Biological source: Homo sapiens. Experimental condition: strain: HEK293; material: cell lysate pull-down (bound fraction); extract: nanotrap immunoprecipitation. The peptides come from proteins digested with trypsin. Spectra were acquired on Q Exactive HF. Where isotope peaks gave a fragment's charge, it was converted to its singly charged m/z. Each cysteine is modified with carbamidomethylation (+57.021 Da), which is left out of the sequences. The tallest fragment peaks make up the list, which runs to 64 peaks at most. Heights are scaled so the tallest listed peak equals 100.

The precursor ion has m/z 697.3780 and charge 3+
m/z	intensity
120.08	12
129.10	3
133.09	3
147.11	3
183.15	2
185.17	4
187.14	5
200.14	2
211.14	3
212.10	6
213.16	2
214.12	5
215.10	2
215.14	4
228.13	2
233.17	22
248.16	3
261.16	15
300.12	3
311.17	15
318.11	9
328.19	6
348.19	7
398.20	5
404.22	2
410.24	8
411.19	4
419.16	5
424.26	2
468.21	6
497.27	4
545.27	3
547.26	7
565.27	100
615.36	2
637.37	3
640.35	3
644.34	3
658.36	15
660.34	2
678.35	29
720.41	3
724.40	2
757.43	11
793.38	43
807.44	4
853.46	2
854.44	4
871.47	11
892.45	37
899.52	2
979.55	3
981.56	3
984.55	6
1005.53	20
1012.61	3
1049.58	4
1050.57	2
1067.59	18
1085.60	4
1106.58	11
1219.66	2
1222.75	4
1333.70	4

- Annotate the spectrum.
  y1 = 147.11, y2 = 248.16, y3 = 411.19, y4 = 468.21, y5 = 565.27, y6 = 678.35, y7 = 793.38, y8 = 892.45, y9 = 1005.53, y10 = 1106.58, y11 = 1219.66, y12 = 1333.70, b2 = 261.16, b3 = 348.19, b6 = 658.36, b7 = 757.43, b8 = 871.47, b9 = 984.55, b10 = 1085.60, y1-H2O = 129.10, y5-H2O = 547.26, y6-H2O = 660.34, b6-H2O = 640.35, b8-H2O = 853.46, b8-NH3 = 854.44, b10-H2O = 1067.59, a2 = 233.17, internal LP-CO = 183.15, internal LV-CO = 185.17, internal LT-CO = 187.14, internal NL-CO = 200.14, internal LP = 211.14, internal PN = 212.10, internal LV = 213.16, internal NV = 214.12, internal VD = 215.10, internal LT = 215.14, internal NL = 228.13, internal PNV = 311.17, internal PGM[Dioxidation] = 318.11, internal LVD = 328.19, internal SPNV = 398.20, internal PNVV = 410.24, internal PGM[Dioxidation]T = 419.16, internal PNVVNL = 637.37, Imm-F = 120.08

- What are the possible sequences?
  IFSPNVVNLTLVDLPGM[Dioxidation]TK (confidence 0.90)

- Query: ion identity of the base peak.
  m/z 565.27 is y5: the last 5 residues (PGMTK), charge 1+.